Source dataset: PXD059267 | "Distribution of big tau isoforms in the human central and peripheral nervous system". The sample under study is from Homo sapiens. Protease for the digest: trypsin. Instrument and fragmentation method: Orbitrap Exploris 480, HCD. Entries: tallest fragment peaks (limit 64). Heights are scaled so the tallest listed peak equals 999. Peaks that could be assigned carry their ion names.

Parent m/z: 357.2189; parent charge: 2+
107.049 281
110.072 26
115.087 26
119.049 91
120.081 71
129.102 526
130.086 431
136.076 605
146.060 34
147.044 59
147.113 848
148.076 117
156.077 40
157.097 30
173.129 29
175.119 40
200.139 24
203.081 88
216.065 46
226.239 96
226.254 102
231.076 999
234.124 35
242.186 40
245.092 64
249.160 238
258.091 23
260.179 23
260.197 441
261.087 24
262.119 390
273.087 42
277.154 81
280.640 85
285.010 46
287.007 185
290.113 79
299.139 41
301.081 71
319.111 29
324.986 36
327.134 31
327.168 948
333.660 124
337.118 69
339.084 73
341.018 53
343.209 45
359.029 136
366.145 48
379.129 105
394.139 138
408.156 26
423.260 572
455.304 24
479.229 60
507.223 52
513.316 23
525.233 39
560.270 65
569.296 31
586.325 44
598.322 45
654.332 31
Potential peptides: none found
Measured neutral mass: 712.423 Da